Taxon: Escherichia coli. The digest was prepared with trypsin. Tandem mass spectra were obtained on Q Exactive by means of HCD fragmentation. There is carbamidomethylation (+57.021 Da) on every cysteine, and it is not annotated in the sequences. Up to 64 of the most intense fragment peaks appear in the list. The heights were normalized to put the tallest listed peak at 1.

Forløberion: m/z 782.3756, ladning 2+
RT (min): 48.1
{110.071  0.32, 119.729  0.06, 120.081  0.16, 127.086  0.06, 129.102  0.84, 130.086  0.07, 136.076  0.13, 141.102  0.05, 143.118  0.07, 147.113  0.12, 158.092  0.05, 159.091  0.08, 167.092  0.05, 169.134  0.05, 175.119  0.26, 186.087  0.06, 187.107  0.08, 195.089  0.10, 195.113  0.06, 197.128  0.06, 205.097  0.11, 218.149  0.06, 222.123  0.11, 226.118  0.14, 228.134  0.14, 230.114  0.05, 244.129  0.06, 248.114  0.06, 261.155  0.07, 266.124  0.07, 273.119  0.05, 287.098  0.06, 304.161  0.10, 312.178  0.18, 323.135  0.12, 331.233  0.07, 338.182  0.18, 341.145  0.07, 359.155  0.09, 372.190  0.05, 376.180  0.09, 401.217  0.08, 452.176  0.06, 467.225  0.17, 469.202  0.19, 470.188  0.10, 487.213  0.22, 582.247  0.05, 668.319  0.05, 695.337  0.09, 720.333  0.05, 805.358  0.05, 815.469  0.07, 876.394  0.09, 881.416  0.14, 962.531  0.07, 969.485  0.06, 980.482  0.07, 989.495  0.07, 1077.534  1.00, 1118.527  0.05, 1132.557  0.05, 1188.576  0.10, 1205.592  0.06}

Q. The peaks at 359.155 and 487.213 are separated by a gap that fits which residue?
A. The gap equals 128.058 and corresponds to glutamine (Q), which has a residue mass of 128.059.

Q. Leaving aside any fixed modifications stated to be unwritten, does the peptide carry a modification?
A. No modifications to list.

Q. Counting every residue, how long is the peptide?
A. 12 residues.

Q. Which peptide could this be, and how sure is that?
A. DDKQPVWLDEYR
Confidence: 99%
Other contenders: none

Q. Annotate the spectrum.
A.
  175.119 y1 +R
  338.182 y2 +Y
  467.225 y3 +E
  582.247 y4 +D
  695.337 y5 +L
  881.416 y6 +W
  980.482 y7 +V
  1077.534 y8 +P
  1205.592 y9 +Q
  359.155 b3 +DDK
  487.213 b4 +Q
  158.092 y1-NH3
  1188.576 y9-NH3
  341.145 b3-H2O
  469.202 b4-H2O
  470.188 b4-NH3
  169.134 int. PV-CO
  197.128 int. PV
  226.118 int. QP
  244.129 int. DK
  372.190 int. DKQ
  136.076 imm Y
  159.091 imm W

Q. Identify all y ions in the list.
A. y1, y2, y3, y4, y5, y6, y7, y8 and y9.